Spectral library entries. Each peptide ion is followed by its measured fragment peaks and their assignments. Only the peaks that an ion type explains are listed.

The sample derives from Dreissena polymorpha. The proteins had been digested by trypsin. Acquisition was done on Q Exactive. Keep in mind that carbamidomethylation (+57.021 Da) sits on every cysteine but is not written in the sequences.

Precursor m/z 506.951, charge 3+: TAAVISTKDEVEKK
129.10 100 y_1-18
130.09 19 y_1-17
143.08 3 AA internal
143.12 20 AV-28 internal
145.10 82 a_2
147.11 22 y_1
155.08 3 b_2-18
171.11 19 AV internal
173.09 49 b_2
189.09 3 ST internal
201.12 3 IS internal
226.12 3 b_3-18
230.15 4 TK internal
240.13 13 EK-18 internal
242.15 9 AAV internal
244.13 21 b_3
258.14 4 EK internal
275.21 15 y_2
284.20 3 AVI internal
438.25 4 y_7^2
444.25 4 b_9^2
503.32 3 y_4
532.29 15 y_9^2
588.83 9 y_10^2
632.36 4 y_5
638.36 4 y_11^2
673.88 13 y_12^2
709.40 3 y_13^2
747.38 11 y_6
875.48 12 y_7
976.52 10 y_8
1063.55 26 y_9
1176.64 10 y_10
Est. probability: 0.99

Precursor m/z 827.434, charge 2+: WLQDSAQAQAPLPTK
129.10 100 y_1-18
130.09 21 y_1-17
147.11 32 y_1
159.09 27 immonium W
248.16 13 y_2
272.18 82 a_2
300.17 26 b_2
345.21 98 y_3
428.23 6 b_3
555.35 58 y_5
626.39 25 y_6
668.84 7 y_13-18^2
825.49 39 y_8
936.52 6 y_9-17
953.54 15 y_9
1024.58 18 y_10
1111.62 24 y_11
1226.63 34 y_12
1337.67 20 y_13-17
1354.68 26 y_13
Est. probability: 0.99

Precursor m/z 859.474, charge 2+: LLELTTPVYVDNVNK
129.10 26 y_1-18
130.09 8 y_1-17
136.08 66 immonium Y
147.11 10 y_1
169.13 7 PV-28 internal
197.13 20 PV internal
199.18 73 a_2
215.14 30 LT internal
227.18 81 b_2
235.14 9 VY-28 internal
243.13 37 LE internal
261.16 18 y_2
263.14 8 VY internal
280.17 8 TPV-18 internal
298.17 15 TPV internal
326.17 20 ELT-18 internal
329.15 4 VDN internal
344.18 8 ELT internal
356.22 61 b_3
360.19 11 PVY internal
469.30 8 b_4
474.27 26 y_4
589.29 24 y_5
688.36 20 y_6
851.42 23 y_7
1030.52 10 y_9-17
1047.55 100 y_9
1148.60 34 y_10
1249.64 30 y_11
1362.72 11 y_12
1491.77 4 y_13
Est. probability: 0.99